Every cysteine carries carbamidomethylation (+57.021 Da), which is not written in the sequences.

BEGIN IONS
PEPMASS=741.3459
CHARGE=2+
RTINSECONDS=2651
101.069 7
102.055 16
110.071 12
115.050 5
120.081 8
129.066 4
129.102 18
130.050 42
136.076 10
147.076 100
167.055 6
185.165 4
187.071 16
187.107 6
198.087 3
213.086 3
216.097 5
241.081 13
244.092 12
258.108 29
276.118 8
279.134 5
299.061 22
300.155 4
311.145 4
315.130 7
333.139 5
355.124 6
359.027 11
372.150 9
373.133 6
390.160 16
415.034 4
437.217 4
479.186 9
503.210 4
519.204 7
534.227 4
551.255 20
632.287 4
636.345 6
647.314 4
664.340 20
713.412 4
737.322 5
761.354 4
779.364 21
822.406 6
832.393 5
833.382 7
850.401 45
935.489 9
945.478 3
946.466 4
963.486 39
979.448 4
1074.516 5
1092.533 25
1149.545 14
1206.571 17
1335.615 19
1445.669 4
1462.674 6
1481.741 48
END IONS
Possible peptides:
- LGEHNIDALEGGEQ (99%)
Molecular formula: C61H96N18O25 | Precursor mass error: -1.5 ppm | Backbone bonds with an ion: 11 of 13 | From protein: trypsin (Prss3b, Q9CPN9) | Position in protein: 74-87 | Organism: Mus musculus
Ion assignments: y1 at 147.076 | b8 at 850.401 | y1-NH3 at 130.050 | b9 at 963.486 | y2-H2O at 258.108 | b10 at 1092.533 | b7 at 779.364 | b5 at 551.255 | b6 at 664.340 | b13 at 1335.615 | b12 at 1206.571 | GE internal at 187.071 | Imm-E at 102.055 | y4 at 390.160 | b11 at 1149.545 | Imm-H at 110.071 | EGG internal at 244.092 | a9 at 935.489 | y4-H2O at 372.150 | y2 at 276.118 | y5 at 519.204 | b8-NH3 at 833.382 | y3-H2O at 315.130 | a8 at 822.406 | y4-NH3 at 373.133 | a6 at 636.345 | GG internal at 115.050 | b10-H2O at 1074.516 | b8-H2O at 832.393 | y3 at 333.139 | b6-NH3 at 647.314 | y6 at 632.287 | b4 at 437.217 | b3 at 300.155 | b5-NH3 at 534.227 | b9-NH3 at 946.466 | b7-H2O at 761.354 | y1-H2O at 129.066 | b9-H2O at 945.478

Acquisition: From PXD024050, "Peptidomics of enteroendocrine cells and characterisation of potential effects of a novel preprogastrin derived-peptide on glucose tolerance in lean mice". The sample was prepared from Mus musculus. The peptides were measured without protease digestion. The mass spectrometer was Q Exactive.